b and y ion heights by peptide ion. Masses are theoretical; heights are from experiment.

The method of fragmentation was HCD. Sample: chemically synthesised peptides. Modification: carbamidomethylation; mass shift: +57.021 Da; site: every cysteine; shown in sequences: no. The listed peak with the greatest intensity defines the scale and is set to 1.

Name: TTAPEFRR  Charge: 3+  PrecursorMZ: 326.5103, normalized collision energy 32
175.119, 0.270 <y1>
239.648, 0.310 <y3++>
304.169, 0.110 <y4++>
352.696, 1.000 <y5++>
388.214, 0.380 <y6++>
438.738, 0.090 <y7++>
478.288, 0.070 <y3>
607.331, 0.080 <y4>
704.384, 0.090 <y5>

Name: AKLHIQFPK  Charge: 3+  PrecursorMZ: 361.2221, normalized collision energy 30
147.113, 0.270 <y1>
200.139, 0.060 <b2>
225.645, 0.060 <b4++>
244.166, 1.000 <y2>
282.187, 0.020 <b5++>
313.223, 0.020 <b3>
316.692, 0.020 <y5++>
346.216, 0.160 <b6++>
385.221, 0.870 <y6++>
391.234, 0.330 <y3>
419.750, 0.060 <b7++>
441.763, 0.240 <y7++>
450.282, 0.310 <b4>
505.811, 0.130 <y8++>
519.293, 0.210 <y4>
563.366, 0.070 <b5>
632.377, 0.370 <y5>
691.425, 0.080 <b6>
769.436, 0.150 <y6>
838.493, 0.040 <b7>
882.520, 0.040 <y7>

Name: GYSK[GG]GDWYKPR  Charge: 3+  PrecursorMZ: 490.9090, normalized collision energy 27
175.119, 0.030 <y1>
221.092, 0.130 <b2>
272.172, 0.140 <y2>
282.169, 0.020 <y4++>
308.124, 0.020 <b3>
375.208, 0.090 <y5++>
400.267, 0.090 <y3>
432.722, 0.010 <y6++>
461.233, 0.190 <y7++>
563.330, 0.090 <y4>
582.301, 0.170 <y8++>
625.817, 1.000 <y9++>
707.349, 0.030 <y10++>
722.310, 0.020 <b6>
749.409, 0.070 <y5>
864.436, 0.020 <y6>
921.458, 0.140 <y7>

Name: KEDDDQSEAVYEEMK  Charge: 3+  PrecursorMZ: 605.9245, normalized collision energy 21
147.113, 0.060 <y1>
278.153, 0.060 <y2>
350.155, 0.090 <y5++>
366.146, 0.020 <b6++>
399.689, 0.130 <y6++>
407.196, 0.030 <y3>
409.662, 0.090 <b7++>
435.207, 0.090 <y7++>
474.183, 0.210 <b8++>
509.702, 0.280 <b9++>
536.238, 0.180 <y4>
543.245, 0.030 <y9++>
559.236, 0.100 <b10++>
603.226, 0.080 <b5>
640.768, 0.030 <b11++>
699.302, 1.000 <y5>
731.284, 0.260 <b6>
769.810, 0.060 <b13++>
798.370, 0.430 <y6>
818.316, 0.130 <b7>
869.407, 0.580 <y7>
947.359, 0.300 <b8>
998.450, 0.130 <y8>
1018.396, 0.430 <b9>
1085.482, 0.090 <y9>
1117.464, 0.100 <b10>

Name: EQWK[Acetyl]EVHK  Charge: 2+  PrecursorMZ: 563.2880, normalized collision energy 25
147.113, 0.300 <y1>
258.108, 0.490 <b2>
284.172, 0.350 <y2>
341.698, 0.030 <y5++>
383.240, 0.190 <y3>
434.737, 0.540 <y6++>
444.188, 0.060 <b3>
498.767, 0.120 <y7++>
512.283, 0.500 <y4>
614.293, 0.020 <b4>
682.388, 0.580 <y5>
743.336, 0.030 <b5>
842.404, 0.040 <b6>
868.468, 1.000 <y6>
979.463, 0.120 <b7>

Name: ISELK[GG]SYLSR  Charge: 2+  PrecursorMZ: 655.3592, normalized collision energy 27
175.119, 0.080 <y1>
201.123, 0.140 <b2>
262.151, 0.230 <y2>
330.166, 0.270 <b3>
375.235, 0.150 <y3>
434.238, 0.080 <y6++>
443.250, 0.100 <b4>
490.780, 0.320 <y7++>
538.298, 0.220 <y4>
555.301, 0.220 <y8++>
598.817, 0.790 <y9++>
625.330, 1.000 <y5>
685.388, 0.240 <b5>
772.420, 0.060 <b6>
867.468, 0.700 <y6>
935.483, 0.050 <b7>
980.552, 0.370 <y7>
1048.567, 0.090 <b8>
1109.595, 0.270 <y8>
1135.599, 0.030 <b9>
1196.627, 0.270 <y9>